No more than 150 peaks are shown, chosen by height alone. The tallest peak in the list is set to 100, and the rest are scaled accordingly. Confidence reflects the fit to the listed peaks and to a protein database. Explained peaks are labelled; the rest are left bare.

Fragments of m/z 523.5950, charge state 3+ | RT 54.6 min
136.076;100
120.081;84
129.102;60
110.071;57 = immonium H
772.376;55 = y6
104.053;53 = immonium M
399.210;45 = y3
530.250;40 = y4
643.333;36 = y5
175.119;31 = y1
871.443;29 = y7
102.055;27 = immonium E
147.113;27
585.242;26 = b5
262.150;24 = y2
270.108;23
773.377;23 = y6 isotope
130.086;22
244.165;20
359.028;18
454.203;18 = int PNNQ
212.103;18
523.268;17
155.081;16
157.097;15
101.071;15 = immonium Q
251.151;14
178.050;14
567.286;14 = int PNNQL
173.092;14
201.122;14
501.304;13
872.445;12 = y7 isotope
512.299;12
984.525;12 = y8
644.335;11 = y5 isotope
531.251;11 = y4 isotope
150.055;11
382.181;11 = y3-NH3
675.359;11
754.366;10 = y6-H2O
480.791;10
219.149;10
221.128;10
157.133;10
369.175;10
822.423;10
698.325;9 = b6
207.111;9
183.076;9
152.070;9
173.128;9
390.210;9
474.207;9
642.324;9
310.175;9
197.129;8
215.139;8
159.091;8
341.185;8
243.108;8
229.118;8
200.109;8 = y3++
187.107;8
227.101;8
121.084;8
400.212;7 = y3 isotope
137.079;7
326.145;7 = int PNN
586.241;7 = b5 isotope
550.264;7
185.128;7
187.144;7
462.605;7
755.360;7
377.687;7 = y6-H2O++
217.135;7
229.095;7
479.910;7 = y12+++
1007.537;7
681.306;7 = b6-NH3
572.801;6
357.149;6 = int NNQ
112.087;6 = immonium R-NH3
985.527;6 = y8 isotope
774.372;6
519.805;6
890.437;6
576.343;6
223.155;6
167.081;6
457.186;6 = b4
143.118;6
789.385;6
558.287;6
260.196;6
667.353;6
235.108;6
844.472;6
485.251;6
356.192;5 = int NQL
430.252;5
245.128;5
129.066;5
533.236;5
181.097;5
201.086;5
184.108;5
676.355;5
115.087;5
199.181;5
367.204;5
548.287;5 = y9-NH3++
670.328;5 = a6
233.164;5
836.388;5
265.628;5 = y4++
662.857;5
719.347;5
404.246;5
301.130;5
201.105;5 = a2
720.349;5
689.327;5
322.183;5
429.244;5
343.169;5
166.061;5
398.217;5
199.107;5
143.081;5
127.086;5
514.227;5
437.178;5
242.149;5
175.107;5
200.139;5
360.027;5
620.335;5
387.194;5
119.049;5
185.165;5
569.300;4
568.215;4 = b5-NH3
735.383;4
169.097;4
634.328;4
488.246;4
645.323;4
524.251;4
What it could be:
1. MPNNQLVELMHSR (99%)
PTMs: none
Explained intensity: 38%
Bond coverage: 10 of 12
Order not shown by the fragments: P2-N4

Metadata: Organism: Drosophila melanogaster. Protease for the digest: trypsin. Acquisition: HCD on Q Exactive.